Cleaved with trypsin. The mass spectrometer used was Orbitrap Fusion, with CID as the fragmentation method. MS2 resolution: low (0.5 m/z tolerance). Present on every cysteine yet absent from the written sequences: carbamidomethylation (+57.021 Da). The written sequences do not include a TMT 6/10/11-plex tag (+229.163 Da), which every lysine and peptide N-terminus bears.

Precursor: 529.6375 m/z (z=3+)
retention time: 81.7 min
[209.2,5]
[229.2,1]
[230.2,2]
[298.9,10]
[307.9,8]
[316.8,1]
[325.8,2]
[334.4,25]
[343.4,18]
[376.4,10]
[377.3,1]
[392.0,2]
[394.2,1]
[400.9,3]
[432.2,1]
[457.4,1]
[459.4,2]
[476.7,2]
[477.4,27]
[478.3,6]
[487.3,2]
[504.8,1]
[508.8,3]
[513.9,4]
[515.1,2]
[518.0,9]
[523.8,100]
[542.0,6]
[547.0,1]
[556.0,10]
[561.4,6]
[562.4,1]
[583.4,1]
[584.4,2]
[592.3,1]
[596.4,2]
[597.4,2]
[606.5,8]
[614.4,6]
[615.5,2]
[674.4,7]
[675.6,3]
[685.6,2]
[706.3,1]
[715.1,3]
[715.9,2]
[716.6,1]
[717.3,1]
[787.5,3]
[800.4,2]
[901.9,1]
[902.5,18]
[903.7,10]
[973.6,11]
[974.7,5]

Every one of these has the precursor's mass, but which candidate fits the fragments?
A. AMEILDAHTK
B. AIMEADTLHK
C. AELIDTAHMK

A. In terms of matched b and y ions, the counts are 18 for A, 4 for B and 3 for C.

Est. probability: 99%
Fragment ions: y(3)++ at 307.9, y(4)++ at 343.4, y(1) at 376.4, y(1) M+1 at 377.3, y(5)++ at 400.9, y(2)-H2O at 459.4, y(2) at 477.4, y(7)++ at 513.9, parent-H2O+++ at 523.8, b(8)++ at 556.0, b(3) at 561.4, b(3) M+1 at 562.4, b(9)++ at 606.5, y(3) at 614.4, y(3) M+1 at 615.5, b(4) at 674.4, b(4) M+1 at 675.6, b(5) at 787.5, b(6) at 902.5, b(6) M+1 at 903.7, b(7) at 973.6, b(7) M+1 at 974.7